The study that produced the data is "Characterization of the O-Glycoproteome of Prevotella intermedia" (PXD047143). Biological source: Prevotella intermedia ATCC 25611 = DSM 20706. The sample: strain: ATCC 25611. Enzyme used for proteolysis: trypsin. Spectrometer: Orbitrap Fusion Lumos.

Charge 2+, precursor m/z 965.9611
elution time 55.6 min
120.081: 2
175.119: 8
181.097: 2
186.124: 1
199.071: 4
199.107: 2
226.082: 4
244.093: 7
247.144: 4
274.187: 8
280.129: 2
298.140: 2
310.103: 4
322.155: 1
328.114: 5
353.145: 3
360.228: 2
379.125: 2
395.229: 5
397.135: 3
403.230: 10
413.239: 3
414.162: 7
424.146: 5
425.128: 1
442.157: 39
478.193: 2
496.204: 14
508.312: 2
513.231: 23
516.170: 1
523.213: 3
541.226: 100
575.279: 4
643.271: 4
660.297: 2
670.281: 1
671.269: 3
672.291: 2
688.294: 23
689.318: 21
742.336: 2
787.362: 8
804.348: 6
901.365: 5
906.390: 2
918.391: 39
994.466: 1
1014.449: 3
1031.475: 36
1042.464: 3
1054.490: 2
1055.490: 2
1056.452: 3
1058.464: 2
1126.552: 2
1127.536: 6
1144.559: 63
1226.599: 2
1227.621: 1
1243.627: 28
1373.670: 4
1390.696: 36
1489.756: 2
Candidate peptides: {"(pyro)-QSENVFVLINDNGDEVR": "99%"}
PTMs: cyclisation to pyroglutamate on the N-terminus | Error: +0.4 ppm | Share of listed intensity explained: 89% | Cleavages seen: 14 of 16 | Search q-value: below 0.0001 | Neutral mass: 1929.908 Da | Stretches of unproven order: Q1-S2, G13-D14
Fragment ions: b5 = 541.226, y10 = 1144.559, b4 = 442.157, y8 = 918.391, y9 = 1031.475, y12 = 1390.696, y11 = 1243.627, b6 = 688.294, a5 = 513.231, y6 = 689.318, y3 = 403.230, y1 = 175.119, b7 = 787.362, y2 = 274.187, a4 = 414.162, internal EN = 244.093, y10-NH3 = 1127.536, y7 = 804.348, b3 = 328.114, b4-H2O = 424.146, y8-NH3 = 901.365, internal EN-H2O = 226.082, y5 = 575.279, b2 = 199.071, b3-H2O = 310.103, y12-NH3 = 1373.670, internal VF = 247.144, b6-NH3 = 671.269, b5-H2O = 523.213, y9-NH3 = 1014.449, y11-NH3 = 1226.599, internal FVL = 360.228, y10-H2O = 1126.552, y13 = 1489.756, y6-NH3 = 672.291, a6 = 660.297, imm. F = 120.081, b6-H2O = 670.281, b4-NH3 = 425.128